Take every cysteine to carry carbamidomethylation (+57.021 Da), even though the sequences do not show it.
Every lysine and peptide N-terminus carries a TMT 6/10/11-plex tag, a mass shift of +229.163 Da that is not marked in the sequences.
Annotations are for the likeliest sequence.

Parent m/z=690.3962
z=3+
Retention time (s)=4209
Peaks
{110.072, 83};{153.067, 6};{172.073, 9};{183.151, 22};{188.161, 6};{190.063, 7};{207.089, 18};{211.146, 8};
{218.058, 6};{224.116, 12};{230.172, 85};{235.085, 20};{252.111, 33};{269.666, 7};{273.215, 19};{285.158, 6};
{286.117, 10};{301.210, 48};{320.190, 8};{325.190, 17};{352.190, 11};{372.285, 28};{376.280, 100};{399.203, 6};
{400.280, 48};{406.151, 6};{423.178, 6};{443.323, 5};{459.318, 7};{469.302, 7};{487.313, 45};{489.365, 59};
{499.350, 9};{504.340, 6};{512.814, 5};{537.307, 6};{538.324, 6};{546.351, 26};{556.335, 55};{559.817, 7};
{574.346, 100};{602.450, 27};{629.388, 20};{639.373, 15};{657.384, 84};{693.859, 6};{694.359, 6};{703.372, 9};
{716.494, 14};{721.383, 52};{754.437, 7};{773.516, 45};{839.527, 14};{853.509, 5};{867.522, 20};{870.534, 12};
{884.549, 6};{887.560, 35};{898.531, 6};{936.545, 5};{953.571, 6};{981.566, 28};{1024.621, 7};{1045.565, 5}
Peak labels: 376.280 y1; 489.365 y2; 602.450 y3; 716.494 y4; 773.516 y5; 887.560 y6; 1024.621 y7; 512.814 y7^2; 301.210 b1; 400.280 b2; 487.313 b3; 574.346 b4; 721.383 b5; 1045.565 b8; 870.534 y6-17; 469.302 b3-18; 556.335 b4-18; 657.384 b5-64; 703.372 b5-18; 754.437 b6-64; 867.522 b7-64; 981.566 b8-64; 273.215 a1; 372.285 a2; 459.318 a3; 546.351 a4; 172.073 internal NG; 183.151 internal PL-28; 211.146 internal PL; 224.116 internal NH-28; 252.111 internal NH; 285.158 internal GNL; 286.117 internal NGN; 325.190 internal PLN; 399.203 internal NGNL; 423.178 internal NHNG; 110.072 imm(H); 230.172 whole tag
Proposed peptide: AVSSM[Oxidation]PLNHNGNLIK
Est. probability: 99%
Alternatives: -
Explained intensity: 84%; Bond coverage: 12 of 14; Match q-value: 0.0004; Protein: Peptidase M29 aminopeptidase II (Dhaf_2902, B8FYK2); Residues: 263-277; Protein's organism: Desulfitobacterium hafniense; Order taken from the database: P6-N8

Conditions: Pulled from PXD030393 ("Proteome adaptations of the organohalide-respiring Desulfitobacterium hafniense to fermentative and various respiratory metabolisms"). The sample material stems from Desulfitobacterium hafniense DCB-2. The sample: strain: DCB-2; material: cells; extract: OFF-Gel peptide fraction; fraction: 12. Digestion was done with trypsin. The peptide ions were fragmented by HCD; the mass spectrometer was Orbitrap Fusion Lumos.